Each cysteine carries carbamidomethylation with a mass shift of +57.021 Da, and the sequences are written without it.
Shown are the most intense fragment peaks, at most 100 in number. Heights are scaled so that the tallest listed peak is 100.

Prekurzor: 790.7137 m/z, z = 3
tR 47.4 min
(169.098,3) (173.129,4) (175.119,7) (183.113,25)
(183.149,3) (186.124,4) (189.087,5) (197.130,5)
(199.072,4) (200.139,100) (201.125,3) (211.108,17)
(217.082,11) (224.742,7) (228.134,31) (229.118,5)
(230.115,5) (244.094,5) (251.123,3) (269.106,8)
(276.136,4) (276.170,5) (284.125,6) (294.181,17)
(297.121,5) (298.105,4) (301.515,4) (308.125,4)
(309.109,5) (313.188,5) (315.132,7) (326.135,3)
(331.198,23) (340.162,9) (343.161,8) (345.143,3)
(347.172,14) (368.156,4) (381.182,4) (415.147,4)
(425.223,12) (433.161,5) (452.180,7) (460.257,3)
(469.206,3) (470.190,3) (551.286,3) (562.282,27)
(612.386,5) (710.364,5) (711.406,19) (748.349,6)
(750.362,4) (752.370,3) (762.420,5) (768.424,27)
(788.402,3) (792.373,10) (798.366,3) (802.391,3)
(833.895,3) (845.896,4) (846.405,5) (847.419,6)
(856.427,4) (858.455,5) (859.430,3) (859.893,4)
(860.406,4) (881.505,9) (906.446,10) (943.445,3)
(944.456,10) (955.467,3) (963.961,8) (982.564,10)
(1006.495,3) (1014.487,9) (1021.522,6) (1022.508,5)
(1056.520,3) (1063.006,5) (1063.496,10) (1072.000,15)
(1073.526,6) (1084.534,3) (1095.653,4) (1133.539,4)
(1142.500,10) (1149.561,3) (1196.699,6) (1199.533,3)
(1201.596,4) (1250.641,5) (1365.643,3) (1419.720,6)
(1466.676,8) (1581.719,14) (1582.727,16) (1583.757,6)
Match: NLDTDTQYAFTRPVADHMFK - 99%
Modified residues: none | Theoretical neutral mass: 2369.1110 Da | Explained intensity: 36% | Bond coverage: 10 of 19 | From protein: Fructose-bisphosphate aldolase (fbaA, A0ABY6I8X1) | Location: 271-290 | Termini: one end was not made by the enzyme | Stretches of unproven order: N1-L2, T6-Y8, A9-P13, A15-D16, F19-K20
Marked peaks: 294.181 (y2), 425.223 (y3), 562.282 (y4), 748.349 (y6), 847.419 (y7), 1419.720 (y12), 710.364 (y12²⁺), 906.446 (y15²⁺), 963.961 (y16²⁺), 1014.487 (y17²⁺), 1072.000 (y18²⁺), 228.134 (b2), 343.161 (b3), 276.170 (y2-H2O), 211.108 (b2-NH3), 326.135 (b3-NH3), 200.139 (a2), 345.143 (internal DTQ)

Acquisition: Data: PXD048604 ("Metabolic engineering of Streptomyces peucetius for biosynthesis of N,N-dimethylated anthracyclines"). The sample originates from Streptomyces peucetius subsp. caesius. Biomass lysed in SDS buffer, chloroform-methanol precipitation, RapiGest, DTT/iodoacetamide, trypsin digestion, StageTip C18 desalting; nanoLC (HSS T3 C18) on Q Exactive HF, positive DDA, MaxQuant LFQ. Proteolysis was carried out with trypsin. Peptides were fragmented with HCD and the spectra were recorded on Q Exactive HF.